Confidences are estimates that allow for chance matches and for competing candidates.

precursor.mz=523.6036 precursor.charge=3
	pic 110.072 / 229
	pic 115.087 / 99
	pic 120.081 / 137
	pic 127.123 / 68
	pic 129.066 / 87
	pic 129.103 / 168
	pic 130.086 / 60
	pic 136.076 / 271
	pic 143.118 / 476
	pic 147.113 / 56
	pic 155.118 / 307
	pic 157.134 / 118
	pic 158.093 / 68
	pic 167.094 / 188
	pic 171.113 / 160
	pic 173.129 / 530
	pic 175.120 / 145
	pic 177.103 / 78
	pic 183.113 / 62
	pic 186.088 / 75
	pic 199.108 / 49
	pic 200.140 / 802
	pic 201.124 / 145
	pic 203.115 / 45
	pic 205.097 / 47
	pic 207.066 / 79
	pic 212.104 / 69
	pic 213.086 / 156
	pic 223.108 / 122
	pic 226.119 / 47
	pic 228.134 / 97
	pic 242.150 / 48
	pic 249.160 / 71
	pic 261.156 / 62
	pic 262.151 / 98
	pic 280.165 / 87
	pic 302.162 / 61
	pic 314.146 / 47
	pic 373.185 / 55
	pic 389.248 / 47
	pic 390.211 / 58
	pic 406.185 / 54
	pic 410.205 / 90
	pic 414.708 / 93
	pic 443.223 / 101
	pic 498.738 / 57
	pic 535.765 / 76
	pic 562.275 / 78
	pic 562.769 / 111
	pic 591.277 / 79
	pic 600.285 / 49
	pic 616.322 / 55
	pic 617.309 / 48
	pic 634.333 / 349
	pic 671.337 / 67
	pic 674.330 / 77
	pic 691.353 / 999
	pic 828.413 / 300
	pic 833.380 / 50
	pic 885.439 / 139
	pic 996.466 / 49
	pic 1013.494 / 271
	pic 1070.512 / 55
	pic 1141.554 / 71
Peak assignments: H immonium at 110.07, F immonium at 120.08, b1 at 129.07, y1-NH3 at 158.09, int(SL-CO) at 173.13, y1 at 175.12, int(SL-H2O) at 183.11, int(QG) at 186.09, a2 at 200.14, int(SL) at 201.12, b2 at 228.13, int(LQ) at 242.15, y2 at 262.15, int(QGQ) at 314.15, y3-NH3 at 373.19, y3 at 390.21, y7(2+) at 414.71, y9-NH3(2+) at 498.74, y10-H2O(2+) at 562.28, y10-NH3(2+) at 562.77, y5-H2O at 616.32, y5-NH3 at 617.31, y5 at 634.33, y12(2+) at 671.34, y6-NH3 at 674.33, y6 at 691.35, y7 at 828.41, y9-NH3 at 996.47, y9 at 1013.49, y10 at 1141.55
Sequences that fit:
#1 [Carbamidomethyl]-AVSLQGQHGPFQSR 75%
#2 AVSLQGQH[Carbamidomethyl]GPFQSR 5%
Observed mass: 1567.789 Da

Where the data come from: The sample was prepared from Arabidopsis thaliana. The study follows Arabidopsis seed germination over 72 hours, from dry seed through 24, 36, 48, 60 and 72 hours after imbibition. It focuses on the heat-stable proteome, including late embryogenesis abundant proteins, alongside primary metabolites. Three biological replicates per time point were used for proteomics. Experimental condition: strain: Col-0; genotype: wild type; extract: heat-stable protein fraction. The protease used was trypsin. Instrument and fragmentation method: Q Exactive HF, HCD.